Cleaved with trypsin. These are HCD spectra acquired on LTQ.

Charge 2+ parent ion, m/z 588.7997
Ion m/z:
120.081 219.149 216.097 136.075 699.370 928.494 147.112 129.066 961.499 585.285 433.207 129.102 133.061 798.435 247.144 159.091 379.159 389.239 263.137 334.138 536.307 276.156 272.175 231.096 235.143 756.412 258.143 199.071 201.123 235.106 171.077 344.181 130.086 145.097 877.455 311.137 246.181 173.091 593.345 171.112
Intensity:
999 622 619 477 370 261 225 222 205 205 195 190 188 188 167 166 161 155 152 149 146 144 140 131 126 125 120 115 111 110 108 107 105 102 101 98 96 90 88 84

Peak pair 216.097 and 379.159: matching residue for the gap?
The spacing comes out at 163.062. That corresponds to tyrosine (Y), residue mass 163.063.

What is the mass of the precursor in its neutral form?
Computed: 1175.585 Da. Method: (m/z − 1.00728) × 2.

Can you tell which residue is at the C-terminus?
The residue is lysine (K).

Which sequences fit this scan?
- TNYVYFLEK | very strong, 99%

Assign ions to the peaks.
120.08 [imm(F)] | 216.10 [b2] | 136.08 [imm(Y)] | 699.37 [y5] | 147.11 [y1] | 961.50 [y7] | 129.10 [y1-H2O] | 798.44 [y6] | 379.16 [b3] | 389.24 [y3] | 263.14 [internal YV] | 536.31 [y4] | 276.16 [y2] | 235.14 [internal YV-CO] | 258.14 [y2-H2O] | 199.07 [b2-NH3] | 130.09 [y1-NH3] | 311.14 [internal YF]

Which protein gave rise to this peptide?
Tapetum-specific methyltransferase 1 (TSM1, Q9C9W4), residues 154 to 162; the same sequence is also encoded elsewhere (other genes: 1).

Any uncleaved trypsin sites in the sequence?
None were missed.